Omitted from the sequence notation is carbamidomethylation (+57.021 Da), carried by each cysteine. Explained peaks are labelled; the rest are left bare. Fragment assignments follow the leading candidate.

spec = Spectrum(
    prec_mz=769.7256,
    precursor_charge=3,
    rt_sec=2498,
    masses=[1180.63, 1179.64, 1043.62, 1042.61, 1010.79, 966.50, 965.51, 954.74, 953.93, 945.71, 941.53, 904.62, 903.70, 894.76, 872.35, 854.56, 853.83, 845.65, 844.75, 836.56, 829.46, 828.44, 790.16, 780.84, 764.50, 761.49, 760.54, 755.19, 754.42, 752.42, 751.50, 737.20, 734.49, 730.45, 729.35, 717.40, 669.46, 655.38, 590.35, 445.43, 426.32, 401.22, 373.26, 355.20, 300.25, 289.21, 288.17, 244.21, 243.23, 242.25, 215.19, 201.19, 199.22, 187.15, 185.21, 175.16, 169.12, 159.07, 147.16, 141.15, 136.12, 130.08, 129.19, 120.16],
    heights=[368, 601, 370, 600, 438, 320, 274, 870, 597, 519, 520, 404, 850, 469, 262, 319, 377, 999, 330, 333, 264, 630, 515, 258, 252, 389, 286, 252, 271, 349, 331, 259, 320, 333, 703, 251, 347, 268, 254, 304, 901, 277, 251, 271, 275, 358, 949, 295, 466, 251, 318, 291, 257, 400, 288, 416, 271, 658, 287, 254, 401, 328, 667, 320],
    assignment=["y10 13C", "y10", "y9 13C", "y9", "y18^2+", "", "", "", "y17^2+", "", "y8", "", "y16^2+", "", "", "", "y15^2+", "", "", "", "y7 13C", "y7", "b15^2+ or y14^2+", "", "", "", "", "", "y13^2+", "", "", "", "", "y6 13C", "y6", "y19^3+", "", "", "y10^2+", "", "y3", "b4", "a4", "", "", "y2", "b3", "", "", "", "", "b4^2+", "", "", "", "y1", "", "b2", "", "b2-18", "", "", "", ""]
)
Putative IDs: {"TGELTVQANTLHTLVSTDHNR": "almost certain, 99%"}
PTMs: none; Formula: C96H159N31O35; Precursor mass error: -2.8 ppm; Intensity explained: 47%; Organism: Exaiptasia diaphana; Order taken from the database: T1-G2, Q7-A8, N9-L11, S16-D18

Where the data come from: Species: Exaiptasia diaphana. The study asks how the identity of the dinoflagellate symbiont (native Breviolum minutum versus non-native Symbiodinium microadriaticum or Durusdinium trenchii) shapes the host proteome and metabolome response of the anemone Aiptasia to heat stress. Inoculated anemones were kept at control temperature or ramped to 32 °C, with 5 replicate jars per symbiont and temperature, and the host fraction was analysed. Sample conditions: material: host tissue fraction (symbionts removed). Digestion enzyme: trypsin. Which instrument and fragmentation? Orbitrap Fusion Lumos and HCD. Fragments were measured at unit resolution, so match them within 0.5 m/z.